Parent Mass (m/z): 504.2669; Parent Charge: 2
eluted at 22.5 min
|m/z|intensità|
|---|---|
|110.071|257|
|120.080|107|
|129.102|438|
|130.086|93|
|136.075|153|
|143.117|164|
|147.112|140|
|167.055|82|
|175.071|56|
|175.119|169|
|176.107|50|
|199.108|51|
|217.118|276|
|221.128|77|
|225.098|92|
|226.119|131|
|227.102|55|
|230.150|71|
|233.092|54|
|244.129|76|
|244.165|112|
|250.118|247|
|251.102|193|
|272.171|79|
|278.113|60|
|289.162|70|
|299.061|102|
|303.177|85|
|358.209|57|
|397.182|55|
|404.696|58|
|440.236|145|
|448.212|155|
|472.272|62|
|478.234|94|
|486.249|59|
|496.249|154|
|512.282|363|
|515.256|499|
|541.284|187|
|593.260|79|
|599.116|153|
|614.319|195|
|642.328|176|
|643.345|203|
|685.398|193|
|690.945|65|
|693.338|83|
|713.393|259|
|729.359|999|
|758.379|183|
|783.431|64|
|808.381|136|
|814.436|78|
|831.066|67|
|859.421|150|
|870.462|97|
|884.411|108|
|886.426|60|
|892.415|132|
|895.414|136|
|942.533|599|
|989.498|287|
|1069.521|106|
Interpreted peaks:
y1 +K 147.11
y3 +PN 358.21
y5 +PG 512.28
y8 +TAV 783.43
y9 +S 870.46
b2 +HS 225.10
b4 +TA 397.18
b5 +V 496.25
y1-18 129.10
y1-17 130.09
y2-17 244.13
b5-18 478.23
b8-18 729.36
H immonium 110.07
Possible identities: {"HSTAVPGPNK": "99%"}
Formula: C43H70N14O14 | Theoretical neutral mass: 1006.5196 Da | Share of listed intensity explained: 30% | Backbone bonds with an ion: 6 of 9 | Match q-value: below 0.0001 | Protein: Uncharacterized protein (g.16211, A0A1B6GUT6) | Protein positions: 118-127 | Order not shown by the fragments: T3-A4, P6-G7, P8-N9
Probably co-isolated: NYSTTHGAR, charge 2, m/z 503.74; its peaks: y1 175.12, b2 278.11, y3 303.18, y4 440.24, y5 541.28, y6 642.33

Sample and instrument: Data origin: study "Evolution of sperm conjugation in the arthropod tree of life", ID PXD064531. Conditions of this sample: organism: Cuerna striata; material: spermatostyles (pooled from several males); extract: SDS-PAGE gel slice, in-gel tryptic digest; fraction: gel slice 2. Enzyme used for proteolysis: trypsin. Source instrument: Orbitrap Fusion Lumos.